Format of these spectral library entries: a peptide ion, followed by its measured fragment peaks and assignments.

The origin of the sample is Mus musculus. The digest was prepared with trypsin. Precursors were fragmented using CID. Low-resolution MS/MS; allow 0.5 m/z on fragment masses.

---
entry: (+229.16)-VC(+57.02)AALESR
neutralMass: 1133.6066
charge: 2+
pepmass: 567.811
mz_array: [174.97, 230.19, 244.96, 262.08, 262.93, 301.18, 329.17, 489.13, 515.07, 522.16, 532.06, 532.90, 535.25, 535.90, 541.13, 543.66, 546.47, 547.13, 549.87, 550.69, 552.58, 558.90, 560.26, 561.45, 562.19, 563.19, 631.12, 646.14, 744.26, 806.30, 845.11, 873.17, 874.27, 905.14, 960.24, 976.16, 977.24, 978.26, 979.34, 980.28]
intensity_array: [3, 8, 5, 64, 3, 4, 8, 4, 3, 4, 3, 2, 2, 2, 46, 3, 5, 3, 8, 2, 3, 24, 7, 2, 4, 4, 14, 3, 16, 21, 5, 100, 12, 7, 6, 6, 10, 7, 9, 5]
ion: ["y1", null, "y2-NH3", "y2", null, "a1", "b1", "b2", null, null, "a3", null, null, null, null, null, null, null, null, null, null, "parent-H2O^2", "b3", "b3 M+1", null, null, "b4", "y6", "b5", "y7", null, "b6", "b6 M+1", null, "b7", null, null, null, null, null]
Confidence: 0.99

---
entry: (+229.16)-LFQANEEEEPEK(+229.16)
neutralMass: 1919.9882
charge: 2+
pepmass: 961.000
mz_array: [343.30, 376.31, 490.40, 590.42, 602.35, 603.38, 618.43, 689.37, 713.44, 731.35, 803.40, 860.39, 882.11, 882.88, 883.73, 932.58, 942.54, 952.39, 971.51, 989.57, 1061.63, 1100.58, 1118.94, 1190.72, 1232.56, 1291.66, 1303.73, 1319.82, 1414.62, 1431.64, 1545.72, 1546.72, 1578.73, 1579.68, 1691.79, 1762.80, 1763.80, 1764.79, 1765.84, 1766.88]
intensity_array: [10, 21, 13, 5, 100, 5, 26, 14, 10, 24, 14, 15, 7, 5, 6, 25, 4, 79, 5, 18, 23, 4, 31, 36, 18, 5, 23, 100, 8, 11, 20, 4, 22, 7, 8, 10, 12, 5, 13, 10]
ion: ["b1", "y1", "b2", "a3", "y3", "y3 M+1", "b3", "b4", "y4-H2O", "y4", "b5", "y5", null, null, null, "b6", null, "parent-H2O^2", "y6-H2O", "y6", "b7", "y7-H2O", "y7", "b8", "y8", "a9", "y9", "b9", "y10-NH3", "y10", "b11", "b11 M+1", "y11", "y11 M+1", null, null, null, null, null, null]
Confidence: 0.99

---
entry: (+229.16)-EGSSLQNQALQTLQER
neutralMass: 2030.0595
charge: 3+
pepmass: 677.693
mz_array: [304.12, 432.11, 528.64, 537.39, 545.05, 564.10, 564.90, 572.76, 590.16, 620.49, 629.26, 642.70, 645.98, 647.10, 648.31, 650.61, 651.47, 656.32, 659.43, 660.13, 661.98, 664.72, 665.96, 667.85, 671.64, 703.00, 731.57, 734.72, 743.90, 774.09, 775.28, 791.31, 800.19, 831.19, 855.40, 864.65, 887.21, 888.27, 928.78, 958.21]
intensity_array: [24, 40, 9, 33, 21, 15, 7, 100, 7, 10, 53, 16, 55, 12, 8, 8, 13, 28, 8, 14, 10, 11, 65, 9, 55, 10, 9, 29, 65, 25, 9, 82, 12, 7, 8, 13, 20, 7, 26, 12]
ion: ["y2", "y3", null, "b8^2", "y4", null, null, "b9^2", "b4", null, "b10^2", null, "y5", "y5 M+1", null, null, null, null, null, null, null, "y11^2", null, null, "parent-H2O^3", "b5", null, "b12-H2O^2", "b12^2", "y6", "y6 M+1", "b13-H2O^2", "b13^2", "b6", "b14-H2O^2", "b14^2", "y7", "y7 M+1", "b15^2", "y8"]
Confidence: 0.99